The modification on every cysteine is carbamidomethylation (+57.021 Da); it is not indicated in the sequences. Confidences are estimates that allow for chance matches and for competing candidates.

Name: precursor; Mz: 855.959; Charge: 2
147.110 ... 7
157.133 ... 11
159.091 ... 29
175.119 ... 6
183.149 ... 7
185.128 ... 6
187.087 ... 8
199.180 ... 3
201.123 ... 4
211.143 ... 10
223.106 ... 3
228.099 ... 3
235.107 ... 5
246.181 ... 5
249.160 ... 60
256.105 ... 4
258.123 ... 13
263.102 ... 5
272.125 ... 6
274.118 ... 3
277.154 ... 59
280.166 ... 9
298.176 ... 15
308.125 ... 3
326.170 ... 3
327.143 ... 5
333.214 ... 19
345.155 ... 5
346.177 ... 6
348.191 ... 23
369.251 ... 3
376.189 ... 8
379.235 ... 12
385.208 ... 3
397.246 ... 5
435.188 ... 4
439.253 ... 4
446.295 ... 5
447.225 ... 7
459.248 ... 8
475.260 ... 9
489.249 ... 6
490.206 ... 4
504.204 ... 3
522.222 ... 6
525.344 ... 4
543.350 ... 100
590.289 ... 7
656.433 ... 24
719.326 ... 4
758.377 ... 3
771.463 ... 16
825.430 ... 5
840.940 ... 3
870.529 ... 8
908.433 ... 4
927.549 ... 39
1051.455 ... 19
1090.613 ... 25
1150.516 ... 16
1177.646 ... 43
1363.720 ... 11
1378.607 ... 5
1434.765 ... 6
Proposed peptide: LYAWSYGVDLPLSVK (99%)
Modified residues: none
Bond coverage: 13 of 14
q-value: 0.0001
Precursor neutral mass: 1709.903 Da
Stretches of unproven order: L1-Y2
Explained peaks:
147.110 ... 7 = y1
157.133 ... 11 = unknown
159.091 ... 29 = Imm-W
175.119 ... 6 = unknown
183.149 ... 7 = int. LP-CO
185.128 ... 6 = unknown
187.087 ... 8 = unknown
199.180 ... 3 = unknown
201.123 ... 4 = int. LS
211.143 ... 10 = int. LP
223.106 ... 3 = unknown
228.099 ... 3 = unknown
235.107 ... 5 = int. YA
246.181 ... 5 = y2
249.160 ... 60 = a2
256.105 ... 4 = int. WS-H2O
258.123 ... 13 = int. AW
263.102 ... 5 = unknown
272.125 ... 6 = int. GVD
274.118 ... 3 = int. WS
277.154 ... 59 = b2
280.166 ... 9 = int. PLS-H2O
298.176 ... 15 = int. PLS
308.125 ... 3 = int. SYG
326.170 ... 3 = int. DLP
327.143 ... 5 = int. AWS-H2O
333.214 ... 19 = y3
345.155 ... 5 = int. AWS
346.177 ... 6 = unknown
348.191 ... 23 = b3
369.251 ... 3 = unknown
376.189 ... 8 = unknown
379.235 ... 12 = unknown
385.208 ... 3 = int. GVDL
397.246 ... 5 = int. PLSV
435.188 ... 4 = int. YGVD
439.253 ... 4 = int. DLPL
446.295 ... 5 = y4
447.225 ... 7 = unknown
459.248 ... 8 = unknown
475.260 ... 9 = unknown
489.249 ... 6 = unknown
490.206 ... 4 = unknown
504.204 ... 3 = unknown
522.222 ... 6 = unknown
525.344 ... 4 = y5-H2O
543.350 ... 100 = y5
590.289 ... 7 = unknown
656.433 ... 24 = y6
719.326 ... 4 = unknown
758.377 ... 3 = unknown
771.463 ... 16 = y7
825.430 ... 5 = unknown
840.940 ... 3 = unknown
870.529 ... 8 = y8
908.433 ... 4 = unknown
927.549 ... 39 = y9
1051.455 ... 19 = unknown
1090.613 ... 25 = y10
1150.516 ... 16 = unknown
1177.646 ... 43 = y11
1363.720 ... 11 = y12
1378.607 ... 5 = unknown
1434.765 ... 6 = y13

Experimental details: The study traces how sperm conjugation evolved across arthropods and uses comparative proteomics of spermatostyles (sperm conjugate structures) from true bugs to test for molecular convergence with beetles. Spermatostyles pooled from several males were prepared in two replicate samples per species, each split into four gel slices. Protein digestion was performed with trypsin. The experiment used Orbitrap Fusion Lumos as its mass spectrometer.